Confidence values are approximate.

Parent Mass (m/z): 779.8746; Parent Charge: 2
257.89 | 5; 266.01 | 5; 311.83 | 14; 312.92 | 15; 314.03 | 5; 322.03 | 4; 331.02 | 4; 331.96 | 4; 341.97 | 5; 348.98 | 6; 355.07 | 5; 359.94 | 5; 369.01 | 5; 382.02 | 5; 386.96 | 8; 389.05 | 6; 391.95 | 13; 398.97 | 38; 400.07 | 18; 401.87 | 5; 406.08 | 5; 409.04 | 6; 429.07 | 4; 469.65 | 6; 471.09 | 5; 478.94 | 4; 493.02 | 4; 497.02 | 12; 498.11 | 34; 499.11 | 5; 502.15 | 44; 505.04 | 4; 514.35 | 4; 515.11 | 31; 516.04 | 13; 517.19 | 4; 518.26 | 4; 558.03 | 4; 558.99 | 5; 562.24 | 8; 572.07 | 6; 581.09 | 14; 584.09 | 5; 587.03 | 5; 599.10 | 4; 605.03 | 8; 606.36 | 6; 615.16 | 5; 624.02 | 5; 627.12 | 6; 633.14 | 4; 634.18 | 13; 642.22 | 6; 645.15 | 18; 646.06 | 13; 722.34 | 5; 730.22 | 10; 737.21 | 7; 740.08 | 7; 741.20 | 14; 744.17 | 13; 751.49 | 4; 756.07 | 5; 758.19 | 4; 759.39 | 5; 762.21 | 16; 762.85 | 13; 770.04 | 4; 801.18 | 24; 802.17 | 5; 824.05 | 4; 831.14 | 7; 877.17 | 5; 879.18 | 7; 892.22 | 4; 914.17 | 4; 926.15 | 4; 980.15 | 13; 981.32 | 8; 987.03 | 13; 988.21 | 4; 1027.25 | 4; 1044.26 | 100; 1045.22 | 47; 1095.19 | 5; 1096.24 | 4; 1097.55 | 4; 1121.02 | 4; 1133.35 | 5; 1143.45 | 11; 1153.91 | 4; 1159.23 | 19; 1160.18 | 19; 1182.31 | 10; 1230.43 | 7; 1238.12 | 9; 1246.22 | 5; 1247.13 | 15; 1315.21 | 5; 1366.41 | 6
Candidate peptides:
- [Gln->pyro-Glu]-QVTGEM[Oxidation]TPPLHGHR | favoured, 75%
- something unlisted | outside chance, 25%
Ions assigned:
mz,ion
311.83,b3 or y2
498.11,b5
499.11,b5 13C
645.15,b6
914.17,y8
1044.26,y9-NH3
1045.22,y9-NH3 13C
1247.13,y11 or b12
1366.41,b13-H2O

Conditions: This sample is of Mus musculus origin. Digested with trypsin. The instrument used was LTQ Orbitrap Velos. The fragment scans are low resolution (about ±0.5 m/z).